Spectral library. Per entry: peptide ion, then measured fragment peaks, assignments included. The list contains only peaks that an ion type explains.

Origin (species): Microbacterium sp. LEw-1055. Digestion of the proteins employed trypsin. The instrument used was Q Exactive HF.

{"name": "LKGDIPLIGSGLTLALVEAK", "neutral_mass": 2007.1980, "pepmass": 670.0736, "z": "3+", "Mz": [143.118, 147.113, 171.112, 183.149, 185.129, 187.144, 200.139, 201.123, 211.144, 215.139, 218.150, 242.186, 284.195, 286.142, 286.176, 324.228, 329.183, 347.193, 399.259, 414.234, 446.261, 499.325, 527.321, 559.344, 596.374, 624.367, 630.385, 737.455, 743.465, 844.518, 1051.618, 1141.644, 1158.676], "int": [0.18, 0.39, 0.17, 0.68, 0.41, 0.58, 0.13, 0.17, 0.87, 0.44, 0.99, 0.12, 0.14, 0.16, 0.42, 0.35, 0.61, 0.46, 0.16, 0.52, 0.45, 0.14, 0.53, 0.42, 0.13, 0.29, 0.89, 1.00, 0.49, 0.67, 0.15, 0.14, 0.18], "assignment": ["internal IG-CO", "y1", "internal IG", "internal IP-CO", "internal LA", "internal LT-CO", "y2-H2O", "y2-NH3", "internal IP", "internal LT", "y2", "b2", "internal LIG", "internal GDI", "internal TLA", "internal IPL", "y3-H2O", "y3", "internal LTLA", "b4", "y4", "a5", "b5", "y5", "a6", "b6", "y6", "b7", "y7", "y8", "b11", "y12-NH3", "y12"]}
Probability correct: 99%

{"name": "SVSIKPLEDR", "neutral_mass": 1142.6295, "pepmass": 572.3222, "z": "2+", "Mz": [84.081, 86.097, 158.092, 159.113, 173.128, 175.119, 187.108, 201.123, 242.187, 256.128, 274.140, 290.146, 629.326, 757.417, 870.510, 957.540], "int": [0.30, 0.25, 0.03, 1.00, 0.22, 0.47, 0.41, 0.04, 0.05, 0.32, 0.36, 0.25, 0.93, 0.27, 0.04, 0.17], "assignment": ["imm(K-NH3)", "imm(L/I)", "y1-NH3", "a2", "internal SI-CO", "y1", "b2", "internal SI", "internal IK", "b3-H2O", "b3", "y2", "y5", "y6", "y7", "y8"]}
Probability correct: 99%

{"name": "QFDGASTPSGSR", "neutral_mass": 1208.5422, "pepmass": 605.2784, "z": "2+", "Mz": [84.045, 88.040, 101.072, 120.081, 129.066, 173.055, 175.119, 216.098, 244.093, 248.139, 258.123, 259.107, 276.135, 319.170, 320.123, 373.152, 374.136, 430.173, 431.155, 486.232, 503.256, 691.338, 762.373, 819.396, 934.426], "int": [0.30, 0.07, 0.31, 0.71, 0.10, 0.09, 0.25, 0.05, 0.05, 0.59, 0.26, 0.64, 0.08, 0.07, 0.07, 0.21, 0.42, 0.11, 0.52, 0.24, 1.00, 0.83, 0.19, 0.58, 0.50], "assignment": ["imm(Q-NH3)", "imm(D)", "a1", "imm(F)", "internal GA", "internal DG", "y1", "internal GAS", "internal DGA", "a2", "b2-H2O", "b2-NH3", "b2", "y3", "internal FDG", "b3-H2O", "b3-NH3", "b4-H2O", "b4-NH3", "y5-NH3", "y5", "y7", "y8", "y9", "y10"]}
Probability correct: 99%